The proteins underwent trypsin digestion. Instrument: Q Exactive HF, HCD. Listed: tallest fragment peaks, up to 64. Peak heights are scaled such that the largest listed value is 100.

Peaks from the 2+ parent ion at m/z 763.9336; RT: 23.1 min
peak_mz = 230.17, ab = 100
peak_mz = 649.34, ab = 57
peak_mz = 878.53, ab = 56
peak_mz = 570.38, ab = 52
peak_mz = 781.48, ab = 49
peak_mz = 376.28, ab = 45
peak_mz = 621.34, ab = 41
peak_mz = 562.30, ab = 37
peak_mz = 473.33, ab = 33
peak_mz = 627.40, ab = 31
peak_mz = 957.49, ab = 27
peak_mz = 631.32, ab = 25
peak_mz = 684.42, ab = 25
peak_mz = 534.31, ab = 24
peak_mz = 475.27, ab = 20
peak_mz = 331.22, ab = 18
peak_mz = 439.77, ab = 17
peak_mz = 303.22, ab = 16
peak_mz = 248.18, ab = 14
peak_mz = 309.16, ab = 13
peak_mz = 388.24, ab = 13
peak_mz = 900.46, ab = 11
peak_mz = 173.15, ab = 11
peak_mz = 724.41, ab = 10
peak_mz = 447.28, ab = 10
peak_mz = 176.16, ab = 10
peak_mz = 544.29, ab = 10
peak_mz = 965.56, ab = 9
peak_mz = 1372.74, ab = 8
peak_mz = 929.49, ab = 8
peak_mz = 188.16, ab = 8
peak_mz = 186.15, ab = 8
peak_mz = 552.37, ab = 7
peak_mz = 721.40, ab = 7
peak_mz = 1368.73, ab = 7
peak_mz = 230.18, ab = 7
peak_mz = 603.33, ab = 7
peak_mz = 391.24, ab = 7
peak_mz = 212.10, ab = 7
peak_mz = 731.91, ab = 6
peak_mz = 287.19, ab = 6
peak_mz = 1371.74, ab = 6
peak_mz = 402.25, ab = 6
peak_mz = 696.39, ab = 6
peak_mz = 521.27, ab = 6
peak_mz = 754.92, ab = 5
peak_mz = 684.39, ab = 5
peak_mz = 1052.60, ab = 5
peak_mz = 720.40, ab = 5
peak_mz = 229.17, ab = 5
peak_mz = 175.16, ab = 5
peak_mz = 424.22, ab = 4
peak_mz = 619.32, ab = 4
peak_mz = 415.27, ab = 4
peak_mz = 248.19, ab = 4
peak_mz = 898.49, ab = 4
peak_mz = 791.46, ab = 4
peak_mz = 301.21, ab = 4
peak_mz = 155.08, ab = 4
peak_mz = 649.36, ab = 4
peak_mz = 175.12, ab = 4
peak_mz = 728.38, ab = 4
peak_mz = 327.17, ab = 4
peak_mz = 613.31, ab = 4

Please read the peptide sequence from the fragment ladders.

Precursor m/z 763.9336 at 2+ works out to 1525.853 Da neutral mass.

y ions: C-terminus first, starting mass water plus a proton (19.018):
y1 376.28: +357.26 = K(+229.16)
y2 473.33: +97.05 = P
y3 570.38: +97.05 = P
y4 627.40: +57.02 = G
y5 684.42: +57.02 = G
y6 781.48: +97.06 = P
y7 878.53: +97.05 = P
y8 965.56: +87.03 = S
y9 1052.60: +87.04 = S
Remaining mass between the last y ion and MH+: 474.26 = possibly M + N, after taking off the terminal +229.16

b ladder from the N-terminus, baseline proton = 1.007:
b1 331.22: +330.21 = T with the terminal +229.16
b2 388.24: +57.02 = G
b3 475.27: +87.03 = S
b4 562.30: +87.03 = S
b5 649.34: +87.04 = S
b 900.46: +251.12 = possibly H + N
b 957.49: +57.03 = G
Subtract the last b ion from the whole peptide (MH+, less water): 551.36 = an open gap

Result: [TMT6plex]-TGSSSPPGGPPK[TMT6plex], 1525.851 Da (calculated).

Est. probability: 0.99
Labelled peaks: {"155.08": "internal PG", "212.10": "internal PGG", "230.17": "tag ion", "303.22": "a1+", "309.16": "internal PPGG", "331.22": "b1+", "376.28": "y1+", "388.24": "b2+", "391.24": "y6++", "439.77": "y7++", "447.28": "a3+", "473.33": "y2+", "475.27": "b3+", "534.31": "a4+", "544.29": "b4-H2O+", "552.37": "y3-H2O+", "562.30": "b4+", "570.38": "y3+", "621.34": "a5+", "627.40": "y4+", "631.32": "b5-H2O+", "649.34": "b5+", "684.42": "y5+", "728.38": "b6-H2O+", "754.92": "p-H2O++", "781.48": "y6+", "878.53": "y7+", "900.46": "b8+", "929.49": "a9+", "957.49": "b9+", "965.56": "y8+", "1052.60": "y9+"}